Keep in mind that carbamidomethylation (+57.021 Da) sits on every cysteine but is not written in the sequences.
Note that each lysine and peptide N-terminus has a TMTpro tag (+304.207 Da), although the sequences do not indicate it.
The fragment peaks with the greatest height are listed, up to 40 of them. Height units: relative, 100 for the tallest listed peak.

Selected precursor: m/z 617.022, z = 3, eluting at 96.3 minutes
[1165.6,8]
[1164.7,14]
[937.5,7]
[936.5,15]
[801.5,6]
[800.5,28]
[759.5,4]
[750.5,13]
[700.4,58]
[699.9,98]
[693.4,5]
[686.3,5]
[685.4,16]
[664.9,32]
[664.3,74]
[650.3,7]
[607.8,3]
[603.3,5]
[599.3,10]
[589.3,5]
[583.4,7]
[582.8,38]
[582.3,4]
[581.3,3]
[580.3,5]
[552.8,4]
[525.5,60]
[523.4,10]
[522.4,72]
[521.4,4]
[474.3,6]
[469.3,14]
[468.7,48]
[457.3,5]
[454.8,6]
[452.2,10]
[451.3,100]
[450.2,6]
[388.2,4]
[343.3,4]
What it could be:
1) FQLGWLDYAK, probability 0.99
Mods: only the fixed ones; Share of listed intensity explained: 77%; Protein match: Putative secreted protease (KY5_3060c, A0A291Q939); Location: 421-430; Organism: Streptomyces formicae; Order not fixed by the main ion series: F1-Q2
Fragment assignments:
[1165.6,8] (b7 isotope)
[1164.7,14] (b7)
[937.5,7] (b5 isotope)
[936.5,15] (b5)
[801.5,6] (y4 isotope)
[800.5,28] (y4)
[759.5,4] (?)
[750.5,13] (b4)
[700.4,58] (?)
[699.9,98] (b9(2+) or y9(2+))
[693.4,5] (b3)
[686.3,5] (y3 isotope)
[685.4,16] (y3)
[664.9,32] (?)
[664.3,74] (b8(2+))
[650.3,7] (?)
[607.8,3] (?)
[603.3,5] (?)
[599.3,10] (?)
[589.3,5] (?)
[583.4,7] (?)
[582.8,38] (b7(2+))
[582.3,4] (?)
[581.3,3] (?)
[580.3,5] (b2)
[552.8,4] (?)
[525.5,60] (b6(2+))
[523.4,10] (y2 isotope)
[522.4,72] (y2)
[521.4,4] (?)
[474.3,6] (?)
[469.3,14] (?)
[468.7,48] (b5(2+))
[457.3,5] (y5(2+))
[454.8,6] (?)
[452.2,10] (?)
[451.3,100] (y1)
[450.2,6] (?)
[388.2,4] (?)
[343.3,4] (y3(2+))

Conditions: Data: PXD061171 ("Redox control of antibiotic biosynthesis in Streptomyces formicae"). The origin of the sample is Streptomyces formicae. The peptides come from proteins digested with trypsin. Fragment spectra were generated by CID and measured on Orbitrap Eclipse. Fragment tolerance: 0.5 m/z.